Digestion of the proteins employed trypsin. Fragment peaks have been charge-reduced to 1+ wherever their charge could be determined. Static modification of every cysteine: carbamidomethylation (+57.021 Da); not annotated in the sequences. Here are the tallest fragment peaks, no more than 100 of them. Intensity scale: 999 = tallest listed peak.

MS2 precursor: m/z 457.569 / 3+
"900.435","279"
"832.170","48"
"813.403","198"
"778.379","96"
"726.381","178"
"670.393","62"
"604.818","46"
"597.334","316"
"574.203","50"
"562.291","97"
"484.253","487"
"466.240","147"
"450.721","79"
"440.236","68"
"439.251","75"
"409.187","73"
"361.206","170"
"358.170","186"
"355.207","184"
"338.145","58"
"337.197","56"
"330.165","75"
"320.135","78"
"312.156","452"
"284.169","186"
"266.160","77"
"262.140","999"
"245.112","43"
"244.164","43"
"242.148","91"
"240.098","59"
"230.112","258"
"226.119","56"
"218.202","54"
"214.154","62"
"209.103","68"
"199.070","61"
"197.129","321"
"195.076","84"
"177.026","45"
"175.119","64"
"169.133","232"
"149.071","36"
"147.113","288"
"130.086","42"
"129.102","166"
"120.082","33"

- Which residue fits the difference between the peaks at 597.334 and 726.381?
  Measured gap 129.047 versus residue mass 129.043: a match to glutamate (E).

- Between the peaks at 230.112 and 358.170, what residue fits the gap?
  Difference 128.058, in line with glutamine (Q) (residue mass 128.059).

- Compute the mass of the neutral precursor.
  The calculation (m/z − 1.00728) × 3 returns 1369.685 Da.

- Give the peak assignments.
    147.11 y1 +K
  284.17 y2 +H
  355.21 y3 +A
  484.25 y4 +E
  597.33 y5 +I
  726.38 y6 +E
  813.40 y7 +S
  900.44 y8 +S
  450.72 y8 2+
  230.11 b2 +TQ
  358.17 b3 +Q
  129.10 y1-H2O
  130.09 y1-NH3
  266.16 y2-H2O
  337.20 y3-H2O
  466.24 y4-H2O
  562.29 y10-H2O 2+
  209.10 internal AH
  214.15 internal QL-CO
  242.15 internal QL
  312.16 internal SEI-H2O
  320.14 internal EAH-H2O
  330.17 internal SEI
  338.15 internal EAH

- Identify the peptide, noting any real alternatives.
  1) TQQLSSEIEAHK	very high, 99%

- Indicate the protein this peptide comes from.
  GRIP and coiled-coil domain-containing protein 2-like isoform X1 (LOC113492738, A0A7E5VCZ7, Trichoplusia ni), residues 870 to 881.